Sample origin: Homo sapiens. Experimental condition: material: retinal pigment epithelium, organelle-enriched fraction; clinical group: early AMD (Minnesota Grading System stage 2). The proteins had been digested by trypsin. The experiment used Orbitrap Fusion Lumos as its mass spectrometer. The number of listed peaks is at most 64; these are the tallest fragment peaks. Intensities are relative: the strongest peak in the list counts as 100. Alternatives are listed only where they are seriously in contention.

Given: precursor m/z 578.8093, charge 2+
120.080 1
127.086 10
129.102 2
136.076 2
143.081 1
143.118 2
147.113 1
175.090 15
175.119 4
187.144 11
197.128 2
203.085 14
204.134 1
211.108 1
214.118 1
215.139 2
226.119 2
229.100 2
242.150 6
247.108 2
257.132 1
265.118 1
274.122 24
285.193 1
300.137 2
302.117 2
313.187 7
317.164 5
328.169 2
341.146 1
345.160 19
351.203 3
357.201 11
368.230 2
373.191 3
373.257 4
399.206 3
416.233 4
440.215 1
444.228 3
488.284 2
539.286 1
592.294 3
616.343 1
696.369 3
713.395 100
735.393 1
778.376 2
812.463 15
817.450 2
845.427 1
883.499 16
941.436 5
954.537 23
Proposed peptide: AMAAVPQDVVR
Assignment confidence: 99%
Lower-ranked matches: none
Formula: C49H85N15O15S; Precursor mass error: -2.6 ppm; Share of listed intensity explained: 78%; Cleavages seen: 8 of 10; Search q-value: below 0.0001
Peak assignments: 143.081 = AA internal; 175.090 = a2+; 175.119 = y1+; 197.128 = VP internal; 203.085 = b2+; 226.119 = PQ internal; 242.150 = AAV internal; 274.122 = b3+; 317.164 = a4+; 341.146 = PQD internal; 345.160 = b4+; 357.201 = y6++; 373.191 = MAAV internal; 373.257 = y3+; 416.233 = a5+; 440.215 = VPQD internal; 444.228 = b5+; 488.284 = y4+; 539.286 = PQDVV internal; 616.343 = y5+; 696.369 = y6-NH3+; 713.395 = y6+; 812.463 = y7+; 883.499 = y8+; 954.537 = y9+